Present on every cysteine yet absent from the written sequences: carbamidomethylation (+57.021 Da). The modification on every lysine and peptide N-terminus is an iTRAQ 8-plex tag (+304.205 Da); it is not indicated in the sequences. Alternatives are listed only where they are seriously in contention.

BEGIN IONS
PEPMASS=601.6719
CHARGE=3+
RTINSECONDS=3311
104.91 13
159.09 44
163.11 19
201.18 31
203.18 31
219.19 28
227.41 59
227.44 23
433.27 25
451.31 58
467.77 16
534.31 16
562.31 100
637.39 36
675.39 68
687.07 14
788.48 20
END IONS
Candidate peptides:
1. QELICAFWK [near certain, 99%]
Molecular formula: C70[13C]14H131N19[15N]2O20S | Calculated monoisotopic mass: 1802.0010 Da | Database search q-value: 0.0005 | Precursor neutral mass: 1801.994 Da
Ions assigned: 159.09 [imm W] | 433.27 [b1] | 451.31 [y1] | 534.31 [a2] | 562.31 [b2] | 637.39 [y2] | 675.39 [b3] | 788.48 [b4]

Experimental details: Organism of origin: Capra hircus. Digested with trypsin. Instrument | Q Exactive HF.